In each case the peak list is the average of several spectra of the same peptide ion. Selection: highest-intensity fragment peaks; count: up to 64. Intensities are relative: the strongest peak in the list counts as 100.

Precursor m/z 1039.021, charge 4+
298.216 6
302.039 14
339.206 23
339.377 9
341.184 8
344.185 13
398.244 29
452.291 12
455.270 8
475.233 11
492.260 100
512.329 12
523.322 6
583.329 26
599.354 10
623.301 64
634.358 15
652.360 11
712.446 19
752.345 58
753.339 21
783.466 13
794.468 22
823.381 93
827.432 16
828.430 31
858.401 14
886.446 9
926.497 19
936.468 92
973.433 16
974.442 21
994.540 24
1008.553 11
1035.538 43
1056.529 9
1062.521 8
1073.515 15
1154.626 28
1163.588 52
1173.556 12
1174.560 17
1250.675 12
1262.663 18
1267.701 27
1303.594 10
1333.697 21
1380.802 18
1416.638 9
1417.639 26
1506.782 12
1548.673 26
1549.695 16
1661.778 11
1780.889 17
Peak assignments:
m/z 492.260: y4
m/z 623.301: y5
m/z 752.345: y6
m/z 823.381: y7
m/z 936.468: y8
m/z 1035.538: y9
m/z 1163.588: y10
m/z 1262.663: y11
m/z 1333.697: y12
m/z 1780.889: y17
m/z 599.354: b5
m/z 712.446: b6
m/z 1154.626: b10
m/z 1267.701: b11
m/z 1380.802: b12
m/z 475.233: y4-NH3
m/z 1008.553: b9-H2O
m/z 1250.675: b11-NH3
m/z 339.206: internal PIQ
m/z 398.244: internal AVQV
m/z 452.291: internal PIQL
m/z 523.322: internal PIQLA
m/z 652.360: internal PIQLAE
m/z 753.339: y6 M+1
Likeliest peptide: LFPIQLAENQLLLDDSYN[Deamidated]ANVGSMTAAVQVLAEMPGYR
Certainty: weak
Alternatives: LFPIQLAENQLLLDDSYNAN[Deamidated]VGSMTAAVQVLAEMPGYR (weak)
Localization is not certain.
From protein: UDP-N-acetylmuramoyl-tripeptide--D-alanyl-D-alanine ligase (murF, P11880)
Organism: Escherichia coli

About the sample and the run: The origin of the sample is Escherichia coli. Fragmented by HCD.